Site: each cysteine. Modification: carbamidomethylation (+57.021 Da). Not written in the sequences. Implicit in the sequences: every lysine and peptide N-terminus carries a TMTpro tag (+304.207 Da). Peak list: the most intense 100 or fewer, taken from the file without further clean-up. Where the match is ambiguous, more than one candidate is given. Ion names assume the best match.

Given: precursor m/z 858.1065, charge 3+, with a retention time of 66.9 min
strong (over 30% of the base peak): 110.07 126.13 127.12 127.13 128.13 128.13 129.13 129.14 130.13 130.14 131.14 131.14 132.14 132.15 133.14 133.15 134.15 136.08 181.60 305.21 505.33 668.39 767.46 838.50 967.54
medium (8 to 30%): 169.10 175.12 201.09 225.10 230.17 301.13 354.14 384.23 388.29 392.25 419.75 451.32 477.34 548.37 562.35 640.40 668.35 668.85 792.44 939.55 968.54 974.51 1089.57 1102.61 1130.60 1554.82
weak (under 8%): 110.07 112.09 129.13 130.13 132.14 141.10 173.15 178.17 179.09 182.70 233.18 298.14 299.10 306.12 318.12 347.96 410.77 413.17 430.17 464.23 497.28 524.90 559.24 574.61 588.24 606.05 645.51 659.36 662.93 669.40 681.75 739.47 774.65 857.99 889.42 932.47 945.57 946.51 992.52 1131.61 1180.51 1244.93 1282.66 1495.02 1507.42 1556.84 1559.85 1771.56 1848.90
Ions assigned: 548.37 y2+; 792.44 y4+; 992.52 y6+; 1089.57 y7+; 392.25 b1+; 505.33 b2+; 668.39 b3+; 767.46 b4+; 838.50 b5+; 967.54 b6+; 1130.60 b7+; 974.51 y6-H2O+; 668.85 b9-H2O++; 477.34 a2+; 640.40 a3+; 739.47 a4+; 939.55 a6+; 1102.61 a7+; 141.10 internal-PA-CO; 169.10 internal-PA; 201.09 internal-AE; 225.10 internal-HS; 298.14 internal-EPA; 301.13 internal-YH; 354.14 internal-HSE; 413.17 internal-PAED; 430.17 internal-EYH; 562.35 internal-EK; 110.07 immonium H; 136.08 immonium Y; 305.21 whole tag; 126.13 reporter; 127.12 reporter; 127.13 reporter; 128.13 reporter; 128.13 reporter; 129.13 reporter; 129.13 reporter; 129.14 reporter; 130.13 reporter; 130.13 reporter; 130.14 reporter; 131.14 reporter; 131.14 reporter; 132.14 reporter; 132.14 reporter; 132.15 reporter; 133.14 reporter; 133.15 reporter; 134.15 reporter; 669.40 b3+ M+1; 968.54 b6+ M+1; 1131.61 b7+ M+1
Possible sequences:
- SLYVAEYHSEPAEDEKP | 99%
Modifications: only the fixed ones
Monoisotopic mass: 2571.2990 Da
Share of listed intensity explained: 84%
Cleavages seen: 11 of 16
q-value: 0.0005
Protein match: Probable ATP-dependent RNA helicase DDX6 (Ddx6, P54823)
Protein positions: 467-483
Residues the ladder does not order: H8-E10, A12-E13, D14-E15, K16-P17

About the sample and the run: Source species: Mus musculus. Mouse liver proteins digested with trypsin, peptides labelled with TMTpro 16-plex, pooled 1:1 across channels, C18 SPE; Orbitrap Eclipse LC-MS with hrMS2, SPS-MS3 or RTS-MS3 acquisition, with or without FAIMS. Conditions of this sample: material: liver; mixed channels: liver from 8 mouse strains (129S1/SvImJ, A/J, C57BL/6J, CAST/EiJ, NOD/ShiLtJ, NZO/HlLtJ, PWK/PhJ, WSB/EiJ). Proteolysis was carried out with trypsin. The mass spectrometer used was Orbitrap Eclipse, with HCD as the fragmentation method.